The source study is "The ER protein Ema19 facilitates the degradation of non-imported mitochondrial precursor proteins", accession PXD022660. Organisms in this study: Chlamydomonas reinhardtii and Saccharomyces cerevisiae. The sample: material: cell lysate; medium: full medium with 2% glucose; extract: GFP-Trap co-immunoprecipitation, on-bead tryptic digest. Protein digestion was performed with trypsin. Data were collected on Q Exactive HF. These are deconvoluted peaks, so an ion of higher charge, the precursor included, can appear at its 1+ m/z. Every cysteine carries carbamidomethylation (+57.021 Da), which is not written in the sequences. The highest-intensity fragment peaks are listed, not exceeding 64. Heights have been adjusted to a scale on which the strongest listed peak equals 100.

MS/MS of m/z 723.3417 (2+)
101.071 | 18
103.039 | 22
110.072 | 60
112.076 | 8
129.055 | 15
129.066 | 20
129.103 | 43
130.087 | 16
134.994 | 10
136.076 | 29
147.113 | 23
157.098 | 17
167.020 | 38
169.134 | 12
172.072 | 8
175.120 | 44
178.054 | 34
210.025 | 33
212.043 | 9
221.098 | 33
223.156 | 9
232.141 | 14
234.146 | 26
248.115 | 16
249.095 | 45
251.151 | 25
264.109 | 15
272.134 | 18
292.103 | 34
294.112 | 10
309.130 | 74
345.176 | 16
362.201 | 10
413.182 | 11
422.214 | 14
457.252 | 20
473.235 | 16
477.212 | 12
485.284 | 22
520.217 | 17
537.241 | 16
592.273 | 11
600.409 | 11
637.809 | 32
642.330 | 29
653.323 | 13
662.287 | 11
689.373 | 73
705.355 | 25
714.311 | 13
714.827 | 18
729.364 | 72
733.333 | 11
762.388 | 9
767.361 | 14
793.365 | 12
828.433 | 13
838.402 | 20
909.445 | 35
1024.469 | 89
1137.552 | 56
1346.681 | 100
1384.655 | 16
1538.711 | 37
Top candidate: [+43.0058]-QHLDAANYQQSK (0.90)
PTMs: carbamylation on the N-terminus
Calculated monoisotopic mass: 1444.6695 Da
Mass error: -0.5 ppm
Intensity explained: 44%
Bonds covered: 10 of 11
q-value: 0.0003
Protein: Eukaryotic translation initiation factor 3 subunit A (RPG1, P38249)
Residues: 208-219
Species: Saccharomyces cerevisiae
Neutral mass: 1444.669 Da
Marked peaks: 101.071 immonium Q; 110.072 immonium H; 129.103 y1-H2O; 130.087 y1-NH3; 136.076 immonium Y; 147.113 y1; 172.072 b1; 234.146 y2; 292.103 b2-NH3; 309.130 b2; 345.176 y3-NH3; 362.201 y3; 422.214 b3; 473.235 y4-NH3; 477.212 int(ANYQ); 520.217 b4-NH3; 537.241 b4; 637.809 y11++; 653.323 y5; 662.287 b6-NH3; 714.827 p-NH3++; 767.361 y6; 793.365 b7; 838.402 y7; 909.445 y8; 1024.469 y9; 1137.552 y10